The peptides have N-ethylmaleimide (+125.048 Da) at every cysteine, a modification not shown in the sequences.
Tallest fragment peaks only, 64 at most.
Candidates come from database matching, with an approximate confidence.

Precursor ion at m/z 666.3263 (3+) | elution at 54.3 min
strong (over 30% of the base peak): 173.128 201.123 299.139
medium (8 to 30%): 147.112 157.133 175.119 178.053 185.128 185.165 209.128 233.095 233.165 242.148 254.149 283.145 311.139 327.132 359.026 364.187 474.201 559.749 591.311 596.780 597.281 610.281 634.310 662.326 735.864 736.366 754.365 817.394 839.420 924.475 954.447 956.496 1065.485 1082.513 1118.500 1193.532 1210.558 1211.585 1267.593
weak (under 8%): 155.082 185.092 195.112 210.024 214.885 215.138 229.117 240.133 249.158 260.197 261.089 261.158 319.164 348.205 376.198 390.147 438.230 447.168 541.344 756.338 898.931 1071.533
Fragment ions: 147.112 [y_1], 438.230 [y_3], 610.281 [y_5], 839.420 [y_7], 954.447 [y_8], 1082.513 [y_9], 1210.558 [y_10], 662.326 [y_11^2+], 735.864 [y_12^2+], 817.394 [y_13^2+], 898.931 [y_14^2+], 201.123 [b_2], 364.187 [b_3], 1065.485 [y_9-NH3], 1193.532 [y_10-NH3], 596.780 [y_10-H2O^2+], 597.281 [y_10-NH3^2+], 173.128 [a_2], 474.201 [internal YYF], 736.366 [y_12^2+ 13C]
Interpretation: SLYYFIQQDTKGDYQK - firm, 99%
Chemical formula: C92H133N21O29
Error: -0.4 ppm
Matched intensity: 43%
Bond coverage: 11 of 15

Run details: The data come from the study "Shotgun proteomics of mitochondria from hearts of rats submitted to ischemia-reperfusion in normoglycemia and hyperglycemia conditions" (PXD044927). Derived from Rattus norvegicus. Study of how hyperglycemia affects heart sensitivity to ischemia-reperfusion. Isolated rat hearts were perfused ex vivo with normoglycemic or hyperglycemic Krebs-Henseleit buffer and submitted to ischemia-reperfusion, and cardiac mitochondria were analysed by label-free shotgun proteomics. Sample details: material: cardiac mitochondria; treatment: ex vivo ischemia-reperfusion; medium: hyperglycemic Krebs-Henseleit buffer. The peptides come from proteins digested with trypsin. The spectra were recorded on Q Exactive HF.